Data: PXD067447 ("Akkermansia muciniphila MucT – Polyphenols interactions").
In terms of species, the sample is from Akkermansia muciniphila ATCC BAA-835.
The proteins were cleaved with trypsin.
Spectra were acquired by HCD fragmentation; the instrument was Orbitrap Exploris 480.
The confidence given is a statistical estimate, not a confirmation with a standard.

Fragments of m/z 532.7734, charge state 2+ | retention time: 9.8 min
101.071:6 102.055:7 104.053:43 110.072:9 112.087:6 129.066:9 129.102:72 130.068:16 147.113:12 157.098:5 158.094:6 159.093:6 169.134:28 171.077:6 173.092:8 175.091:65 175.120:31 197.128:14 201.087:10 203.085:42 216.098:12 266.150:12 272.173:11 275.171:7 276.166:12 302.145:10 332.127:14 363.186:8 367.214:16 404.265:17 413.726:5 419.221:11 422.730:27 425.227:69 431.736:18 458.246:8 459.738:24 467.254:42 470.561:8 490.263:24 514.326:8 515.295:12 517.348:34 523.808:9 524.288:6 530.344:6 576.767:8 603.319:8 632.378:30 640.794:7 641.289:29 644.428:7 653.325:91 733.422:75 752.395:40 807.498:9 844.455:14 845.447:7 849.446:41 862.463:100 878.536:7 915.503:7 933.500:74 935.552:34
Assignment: MAETDLKTR, 99%
Chemical formula: C43H77N13O16S | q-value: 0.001 | From protein: Transposase IS200-like domain-containing protein (Amuc_2050, B2UP89) | Protein positions: 320-328 | Organism: Akkermansia muciniphila | Residues the ladder does not order: none
Assigned peaks: Imm-E = 102.055 | Imm-M = 104.053 | Imm-R-NH3 = 112.087 | y1-NH3 = 158.094 | internal AE-CO = 173.092 | a2 = 175.091 | y1 = 175.120 | internal AE = 201.087 | b2 = 203.085 | y2 = 276.166 | b3 = 332.127 | y6^2 = 367.214 | y3 = 404.265 | y7-H2O^2 = 422.730 | y7^2 = 431.736 | y8-H2O^2 = 458.246 | y8^2 = 467.254 | y4 = 517.348 | y5 = 632.378 | y6 = 733.422 | y7-H2O = 844.455 | y7-NH3 = 845.447 | y7 = 862.463 | y8 = 933.500